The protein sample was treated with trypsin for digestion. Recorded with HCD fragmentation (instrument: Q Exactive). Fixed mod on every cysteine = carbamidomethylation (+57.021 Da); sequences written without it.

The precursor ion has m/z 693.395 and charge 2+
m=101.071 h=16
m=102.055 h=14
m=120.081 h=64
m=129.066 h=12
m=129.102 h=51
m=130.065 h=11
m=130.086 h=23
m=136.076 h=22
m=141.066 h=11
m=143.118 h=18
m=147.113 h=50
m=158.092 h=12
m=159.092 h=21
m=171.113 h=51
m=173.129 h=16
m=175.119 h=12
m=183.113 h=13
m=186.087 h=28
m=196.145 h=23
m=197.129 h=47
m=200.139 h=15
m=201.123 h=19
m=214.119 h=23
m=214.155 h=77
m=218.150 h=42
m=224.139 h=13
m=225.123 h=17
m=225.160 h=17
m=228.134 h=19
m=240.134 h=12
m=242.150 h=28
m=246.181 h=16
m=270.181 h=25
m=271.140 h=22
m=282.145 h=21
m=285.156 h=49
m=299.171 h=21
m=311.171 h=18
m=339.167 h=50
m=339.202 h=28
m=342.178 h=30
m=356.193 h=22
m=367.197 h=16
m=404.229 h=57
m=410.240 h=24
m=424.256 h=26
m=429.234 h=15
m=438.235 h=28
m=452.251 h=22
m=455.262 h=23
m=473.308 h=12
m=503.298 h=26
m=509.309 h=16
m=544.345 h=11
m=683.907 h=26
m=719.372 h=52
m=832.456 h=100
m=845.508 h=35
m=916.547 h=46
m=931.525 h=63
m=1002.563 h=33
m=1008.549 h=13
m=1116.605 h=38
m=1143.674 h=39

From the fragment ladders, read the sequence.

Neutral precursor mass: 1384.775 Da, from m/z 693.395 at charge 2+.

We read the y series from the C-terminus, starting from water plus a proton (19.018):
y1 147.113: +128.095 = K
y2 218.150: +71.037 = A
y3 404.229: +186.079 = W
y4 503.298: +99.069 = V
y6 719.372: +216.074 = tentatively D + T, or E + S, order unknown
y7 832.456: +113.084 = L/I
y8 931.525: +99.069 = V
y9 1002.563: +71.038 = A
y10 1116.605: +114.042 = N
From the final y ion to the full peptide (MH+): 269.18 = tentatively L/I + R, order unknown

b ladder (N-terminus first), start = proton (1.007):
b2 171.113: +170.106 = tentatively A + V, or G + L/I, order unknown
b3 270.181: +99.068 = V
b5 455.262: +185.081 = tentatively A + N, or G + Q, order unknown

These steps get as far as {170.106}VNAVL{216.074}VWAK, leaving the gaps open. Each L may be isoleucine.

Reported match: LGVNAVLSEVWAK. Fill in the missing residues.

170.106 = LG (calculated 170.106)
216.074 = SE (calculated 216.075)
Total: 1384.771 Da calculated, 1384.775 Da from the precursor.

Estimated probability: 99%
Peak identities: y7 (832.456), y8 (931.525), y3 (404.229), y6 (719.372), y1-H2O (129.102), b2 (171.113), y1 (147.113), internal VNA (285.156), y2 (218.150), y10 (1116.605), y9 (1002.563), internal GVNA (342.178), b5-NH3 (438.235), y4 (503.298), b3 (270.181), y1-NH3 (130.086), b5 (455.262), internal GVN (271.140), imm. W (159.092), y2-NH3 (201.123), a2 (143.118), b4-NH3 (367.197), internal VLSE (429.234), y2-H2O (200.139), imm. E (102.055)